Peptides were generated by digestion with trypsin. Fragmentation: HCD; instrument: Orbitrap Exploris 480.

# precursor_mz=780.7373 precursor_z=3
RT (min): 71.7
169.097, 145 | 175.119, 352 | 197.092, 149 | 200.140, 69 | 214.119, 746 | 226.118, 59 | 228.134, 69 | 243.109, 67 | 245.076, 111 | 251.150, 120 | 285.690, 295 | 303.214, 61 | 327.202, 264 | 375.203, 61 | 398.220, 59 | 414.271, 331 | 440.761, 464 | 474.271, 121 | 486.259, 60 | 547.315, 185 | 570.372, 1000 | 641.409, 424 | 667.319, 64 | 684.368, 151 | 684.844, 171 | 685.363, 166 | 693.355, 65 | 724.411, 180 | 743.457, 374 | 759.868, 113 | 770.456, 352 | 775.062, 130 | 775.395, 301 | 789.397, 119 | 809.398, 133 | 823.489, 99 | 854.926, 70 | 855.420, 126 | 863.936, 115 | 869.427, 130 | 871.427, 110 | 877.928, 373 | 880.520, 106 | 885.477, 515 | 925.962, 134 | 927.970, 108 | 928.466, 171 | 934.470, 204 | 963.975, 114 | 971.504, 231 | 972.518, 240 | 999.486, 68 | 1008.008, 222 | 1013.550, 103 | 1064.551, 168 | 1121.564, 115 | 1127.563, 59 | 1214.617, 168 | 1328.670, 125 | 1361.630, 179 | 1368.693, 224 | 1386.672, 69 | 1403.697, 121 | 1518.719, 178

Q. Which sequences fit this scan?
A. VNLFIHVNFENQDEAPGLKR
Est. probability: 0.99

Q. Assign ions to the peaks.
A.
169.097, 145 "AP internal" | 175.119, 352 "y1" | 197.092, 149 "b2-NH3" | 200.140, 69 "y3-NH3^2+" | 214.119, 746 "b2" | 226.118, 59 "APG internal" | 228.134, 69 "NL internal" | 243.109, 67 "NQ internal" | 245.076, 111 "DE internal" | 251.150, 120 "IH internal" | 285.690, 295 "y5^2+" | 303.214, 61 "y2" | 327.202, 264 "b3" | 375.203, 61 "NLF internal" | 398.220, 59 "FIH internal" | 414.271, 331 "n/a" | 440.761, 464 "n/a" | 474.271, 121 "b4" | 486.259, 60 "n/a" | 547.315, 185 "n/a" | 570.372, 1000 "y5" | 641.409, 424 "y6" | 667.319, 64 "n/a" | 684.368, 151 "n/a" | 684.844, 171 "n/a" | 685.363, 166 "n/a" | 693.355, 65 "n/a" | 724.411, 180 "b6" | 743.457, 374 "n/a" | 759.868, 113 "n/a" | 770.456, 352 "y7" | 775.062, 130 "precursor-NH3^3+" | 775.395, 301 "precursor-NH3^3+ isotope" | 789.397, 119 "n/a" | 809.398, 133 "n/a" | 823.489, 99 "b7" | 854.926, 70 "n/a" | 855.420, 126 "n/a" | 863.936, 115 "n/a" | 869.427, 130 "n/a" | 871.427, 110 "n/a" | 877.928, 373 "n/a" | 880.520, 106 "n/a" | 885.477, 515 "y8" | 925.962, 134 "n/a" | 927.970, 108 "n/a" | 928.466, 171 "n/a" | 934.470, 204 "n/a" | 963.975, 114 "n/a" | 971.504, 231 "n/a" | 972.518, 240 "n/a" | 999.486, 68 "n/a" | 1008.008, 222 "n/a" | 1013.550, 103 "n/a" | 1064.551, 168 "n/a" | 1121.564, 115 "n/a" | 1127.563, 59 "n/a" | 1214.617, 168 "n/a" | 1328.670, 125 "n/a" | 1361.630, 179 "n/a" | 1368.693, 224 "n/a" | 1386.672, 69 "y12-NH3" | 1403.697, 121 "y12" | 1518.719, 178 "n/a"

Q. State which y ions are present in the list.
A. y1, y2, y5, y6, y7, y8 and y12.

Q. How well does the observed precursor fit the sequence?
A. A theoretical m/z of 780.7414 puts the error at -5.2 ppm.

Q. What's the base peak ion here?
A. m/z: 570.372 | Ion: y5 | Description: the last 5 residues (PGLKR), charge 1+